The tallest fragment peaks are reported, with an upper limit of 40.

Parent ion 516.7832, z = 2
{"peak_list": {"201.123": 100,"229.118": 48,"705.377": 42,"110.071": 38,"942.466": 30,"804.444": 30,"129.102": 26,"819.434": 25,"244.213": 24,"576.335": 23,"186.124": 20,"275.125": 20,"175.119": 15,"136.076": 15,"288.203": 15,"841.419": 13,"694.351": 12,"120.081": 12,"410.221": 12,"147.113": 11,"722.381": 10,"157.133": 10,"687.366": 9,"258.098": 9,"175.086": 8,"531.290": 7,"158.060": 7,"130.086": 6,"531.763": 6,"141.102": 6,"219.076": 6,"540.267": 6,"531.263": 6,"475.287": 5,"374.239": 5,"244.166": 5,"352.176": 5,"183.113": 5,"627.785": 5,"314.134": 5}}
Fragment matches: y1 +K at 147.113, y3 +NI at 374.239, y4 +T at 475.287, y5 +T at 576.335, y6 +E at 705.377, y7 +V at 804.444, b2 +DL at 229.118, y1-H2O at 129.102, y1-NH3 at 130.086, y6-H2O at 687.366, b5-H2O at 540.267, a2 at 201.123
Peptide matches: {"DLVETTNIK": 0.99}
Molecular formula: C44H77N11O17 | Monoisotopic mass: 1031.5499 Da | Precursor mass error: +1.9 ppm | Species: Entamoeba histolytica | Observed mass: 1031.552 Da | Order not shown by the fragments: D1-L2, N7-I8

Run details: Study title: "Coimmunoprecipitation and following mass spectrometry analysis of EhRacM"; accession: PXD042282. Sample origin: Entamoeba histolytica HM-1:IMSS. Proteins were cut into peptides with trypsin. The peptides were measured on Orbitrap Fusion Lumos.